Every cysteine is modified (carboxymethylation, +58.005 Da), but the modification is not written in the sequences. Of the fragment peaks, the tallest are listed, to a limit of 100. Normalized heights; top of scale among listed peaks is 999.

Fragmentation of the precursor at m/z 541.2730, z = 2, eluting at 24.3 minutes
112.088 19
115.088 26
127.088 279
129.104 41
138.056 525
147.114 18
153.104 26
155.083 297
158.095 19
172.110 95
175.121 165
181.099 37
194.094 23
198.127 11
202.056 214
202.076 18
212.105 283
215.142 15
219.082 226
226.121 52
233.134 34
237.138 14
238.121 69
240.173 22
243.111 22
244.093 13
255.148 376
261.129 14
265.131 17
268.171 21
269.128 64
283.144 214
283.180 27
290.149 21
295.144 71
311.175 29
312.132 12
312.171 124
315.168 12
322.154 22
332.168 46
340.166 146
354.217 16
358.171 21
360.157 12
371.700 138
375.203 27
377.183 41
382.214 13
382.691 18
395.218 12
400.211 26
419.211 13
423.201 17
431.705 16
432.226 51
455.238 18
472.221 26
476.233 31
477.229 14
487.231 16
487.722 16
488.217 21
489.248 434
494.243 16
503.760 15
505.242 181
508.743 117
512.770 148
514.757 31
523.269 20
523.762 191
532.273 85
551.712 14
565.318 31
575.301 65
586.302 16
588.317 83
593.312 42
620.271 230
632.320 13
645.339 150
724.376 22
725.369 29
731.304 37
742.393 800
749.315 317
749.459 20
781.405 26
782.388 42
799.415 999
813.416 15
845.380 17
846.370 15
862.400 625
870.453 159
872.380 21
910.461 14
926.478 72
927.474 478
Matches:
- GPGAGPGVGGP[Oxidation]SR - 75%
- another sequence or form - 25%
Precursor neutral mass: 1080.531 Da
Peak annotations:
- 112.09: R-NH3 immonium
- 127.09: a2
- 155.08: b2
- 158.10: y1-NH3
- 175.12: y1
- 194.09: b3-H2O
- 212.11: b3
- 226.12: internal-PGA
- 255.15: a4
- 265.13: b4-H2O
- 283.14: b4
- 311.18: internal-GPGV
- 312.17: a5
- 322.15: b5-H2O
- 340.17: b5
- 371.70: y8 2+
- 375.20: y3
- 400.21: y9 2+
- 419.21: b6-H2O
- 432.23: y4
- 455.24: y11-H2O 2+
- 472.22: y5-NH3
- 476.23: b7-H2O
- 489.25: y5
- 494.24: b7
- 503.76: y12-H2O 2+
- 512.77: y12 2+
- 532.27: p-H2O 2+
- 565.32: a8
- 575.30: b8-H2O
- 588.32: y6
- 593.31: b8
- 632.32: b9-H2O
- 645.34: y7
- 724.38: y8-H2O
- 725.37: y8-NH3
- 742.39: y8
- 781.41: y9-H2O
- 782.39: y9-NH3
- 799.42: y9
- 870.45: y10
- 927.47: y11

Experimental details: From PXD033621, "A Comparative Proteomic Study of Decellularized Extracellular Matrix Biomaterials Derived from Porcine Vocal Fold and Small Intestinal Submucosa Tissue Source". The biological material was derived from Sus scrofa. The sample: material: small intestinal submucosa; treatment: decellularized (commercial). Digested with trypsin. The instrument in this experiment was Orbitrap Fusion.